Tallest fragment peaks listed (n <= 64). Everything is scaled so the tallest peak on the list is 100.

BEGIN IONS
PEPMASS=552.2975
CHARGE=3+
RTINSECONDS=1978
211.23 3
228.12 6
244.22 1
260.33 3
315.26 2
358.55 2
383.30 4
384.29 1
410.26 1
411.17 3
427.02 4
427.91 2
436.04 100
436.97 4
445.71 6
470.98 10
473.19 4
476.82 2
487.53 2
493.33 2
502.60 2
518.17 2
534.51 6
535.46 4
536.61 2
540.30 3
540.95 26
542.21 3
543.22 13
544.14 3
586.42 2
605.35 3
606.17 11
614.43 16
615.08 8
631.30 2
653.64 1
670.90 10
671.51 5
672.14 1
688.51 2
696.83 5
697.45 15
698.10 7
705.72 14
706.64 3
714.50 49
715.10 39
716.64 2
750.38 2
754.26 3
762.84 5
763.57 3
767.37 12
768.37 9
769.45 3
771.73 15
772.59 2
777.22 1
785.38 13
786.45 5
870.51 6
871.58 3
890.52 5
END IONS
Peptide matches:
#1 LNSLQNDPGNDVKLK - very high
Elemental formula: C70H119N21O25 | Monoisotopic mass: 1653.8686 Da | Share of listed intensity explained: 50% | Bonds covered: 7 of 14
Marked peaks:
| m/z | ion |
|---|---|
| 260.33 | y2 |
| 870.51 | y8 |
| 436.04 | y8++ |
| 493.33 | y9++ |
| 614.43 | y11++ |
| 670.90 | y12++ |
| 714.50 | y13++ |
| 771.73 | y14++ |
| 228.12 | b2 |
| 785.38 | b7 |
| 767.37 | b7-H2O |
| 705.72 | y13-H2O++ or y13-NH3++ |
| 786.45 | b7 M+1 |
| 871.58 | y8 M+1 |

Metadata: Sample species: Magallana gigas. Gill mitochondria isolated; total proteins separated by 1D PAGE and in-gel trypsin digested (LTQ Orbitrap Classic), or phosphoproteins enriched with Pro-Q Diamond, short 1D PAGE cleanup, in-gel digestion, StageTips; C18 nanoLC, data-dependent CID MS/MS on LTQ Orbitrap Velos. Experimental condition: material: gill mitochondria. The digest was prepared with trypsin. For these spectra the fragmentation method was CID. The fragment scans are low resolution (about ±0.5 m/z).